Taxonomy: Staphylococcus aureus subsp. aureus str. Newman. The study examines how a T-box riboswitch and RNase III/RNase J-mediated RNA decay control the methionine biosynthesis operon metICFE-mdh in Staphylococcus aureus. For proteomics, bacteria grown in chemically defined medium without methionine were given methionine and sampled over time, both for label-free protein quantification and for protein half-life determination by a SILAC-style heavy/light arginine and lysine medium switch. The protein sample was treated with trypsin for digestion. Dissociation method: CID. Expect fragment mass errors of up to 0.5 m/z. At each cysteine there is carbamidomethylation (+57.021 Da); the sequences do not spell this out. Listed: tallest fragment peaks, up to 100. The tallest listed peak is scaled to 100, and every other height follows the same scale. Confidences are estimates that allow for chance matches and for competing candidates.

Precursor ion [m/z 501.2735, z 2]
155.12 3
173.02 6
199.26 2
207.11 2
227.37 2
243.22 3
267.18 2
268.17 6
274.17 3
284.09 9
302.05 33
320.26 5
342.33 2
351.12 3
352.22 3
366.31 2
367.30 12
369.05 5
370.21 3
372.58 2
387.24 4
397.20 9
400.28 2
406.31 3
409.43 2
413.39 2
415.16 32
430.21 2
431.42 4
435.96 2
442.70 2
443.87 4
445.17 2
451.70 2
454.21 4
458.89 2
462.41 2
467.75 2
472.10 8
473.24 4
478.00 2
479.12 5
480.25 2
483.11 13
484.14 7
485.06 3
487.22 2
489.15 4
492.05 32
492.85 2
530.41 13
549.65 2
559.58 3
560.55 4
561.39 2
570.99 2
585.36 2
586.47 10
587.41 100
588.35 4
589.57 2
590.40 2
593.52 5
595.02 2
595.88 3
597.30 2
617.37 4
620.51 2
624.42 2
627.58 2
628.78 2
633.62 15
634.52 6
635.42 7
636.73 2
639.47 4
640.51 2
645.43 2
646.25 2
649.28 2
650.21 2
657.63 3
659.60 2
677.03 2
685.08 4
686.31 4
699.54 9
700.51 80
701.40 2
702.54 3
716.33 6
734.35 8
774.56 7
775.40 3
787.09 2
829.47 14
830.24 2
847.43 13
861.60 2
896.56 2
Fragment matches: y2 +LK(+8.01) at 268.17, y3 +V at 367.30, y4 +Y at 530.41, y5 +G at 587.41, y6 +L at 700.51, y7 +E at 829.47, b2 +DG at 173.02, b3 +E at 302.05, b4 +L at 415.16, b6 +GY at 635.42, b7 +V at 734.35, b8 +L at 847.43, b3-H2O at 284.09, b4-H2O at 397.20, b5-H2O at 454.21, b7-H2O at 716.33, a3 at 274.17, a4 at 387.24, parent-H2O(2+) at 492.05, y5 isotope at 588.35, y6 isotope at 701.40
Proposed sequence: DGELGYVLK(+8.01)
Certainty: 99%
Formula: C39[13C]6H72N8[15N]2O15
Monoisotopic mass: 1000.5321 Da
Explained intensity: 61%
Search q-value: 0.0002
Protein match: Foldase protein PrsA (prsA, A6QI23)
Observed mass: 1000.532 Da